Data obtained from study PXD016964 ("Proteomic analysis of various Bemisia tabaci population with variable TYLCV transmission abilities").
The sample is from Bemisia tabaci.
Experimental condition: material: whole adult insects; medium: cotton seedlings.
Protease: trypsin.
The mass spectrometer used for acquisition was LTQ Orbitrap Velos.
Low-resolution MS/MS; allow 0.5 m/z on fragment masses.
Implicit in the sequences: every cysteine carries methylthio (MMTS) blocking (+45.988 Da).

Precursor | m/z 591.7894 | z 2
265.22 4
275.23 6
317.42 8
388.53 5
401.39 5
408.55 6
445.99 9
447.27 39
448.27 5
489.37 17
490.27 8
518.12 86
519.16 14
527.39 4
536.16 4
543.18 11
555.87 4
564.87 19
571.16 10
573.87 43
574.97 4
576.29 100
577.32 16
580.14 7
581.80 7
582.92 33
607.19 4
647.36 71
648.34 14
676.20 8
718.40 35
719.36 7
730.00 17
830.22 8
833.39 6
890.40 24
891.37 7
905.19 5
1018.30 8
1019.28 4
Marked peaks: a2+ 265.22; b2-H2O+ 275.23; y10++ 445.99; b4-H2O+ 447.27; b4-H2O+ isotope 448.27; y5+ 489.37; b5-H2O+ 518.12; b5-H2O+ isotope 519.16; y11++ 527.39; b5+ 536.16; y6+ 576.29; y6+ isotope 577.32; p-H2O++ 582.92; b6+ 607.19; y7+ 647.36; y7+ isotope 648.34; b7-H2O+ 676.20; y8+ 718.40; y8+ isotope 719.36; y9+ 833.39; y10+ 890.40; y10+ isotope 891.37
Candidate peptides: {"EYGDAASTAGLK": 0.90}
Precursor mass error: +6.6 ppm
Explained intensity: 74%
From protein: SP18.3 (BEMITA_LOCUS3230, A0A7S5HGR8)
Residues: 116-127